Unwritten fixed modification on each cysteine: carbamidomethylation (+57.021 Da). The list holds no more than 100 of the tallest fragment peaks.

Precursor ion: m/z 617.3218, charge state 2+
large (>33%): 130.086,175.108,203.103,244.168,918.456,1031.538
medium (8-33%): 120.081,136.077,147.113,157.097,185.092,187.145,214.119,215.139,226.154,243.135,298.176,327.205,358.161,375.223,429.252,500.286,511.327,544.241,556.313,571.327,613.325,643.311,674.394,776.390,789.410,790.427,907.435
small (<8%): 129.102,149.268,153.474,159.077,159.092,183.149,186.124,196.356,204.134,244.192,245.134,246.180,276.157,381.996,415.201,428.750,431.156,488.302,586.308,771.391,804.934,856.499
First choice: TTIEDWIVEK, 0.99
Precursor mass error: +0.1 ppm
Intensity explained: 56%
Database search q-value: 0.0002
Measured neutral mass: 1232.629 Da
Order not shown by the fragments: none
Explained peaks: {"129.102": "y1-H2O+", "130.086": "y1-NH3+", "147.113": "y1+", "159.092": "immonium W", "175.108": "a2+", "185.092": "b2-H2O+", "187.145": "int TI-CO", "203.103": "b2+", "215.139": "int TI", "243.135": "int IE", "276.157": "y2+", "298.176": "b3-H2O+", "358.161": "int IED", "375.223": "y3+", "431.156": "int EDW", "488.302": "y4+", "544.241": "int IEDW", "674.394": "y5+", "771.391": "y6-H2O+", "789.410": "y6+", "918.456": "y7+", "1031.538": "y8+"}

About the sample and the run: Organisms in this study: Spodoptera frugiperda and Trichoplusia ni. Conditions of this sample: strain: High Five; material: cells; extract: tryptic peptides, high pH reversed-phase prefractionated; method: MaxQuant Andromeda peak list, HCD FTMS. Protein digestion was performed with trypsin. Fragment m/z values are singly charged equivalents where a charge could be assigned, and as recorded otherwise.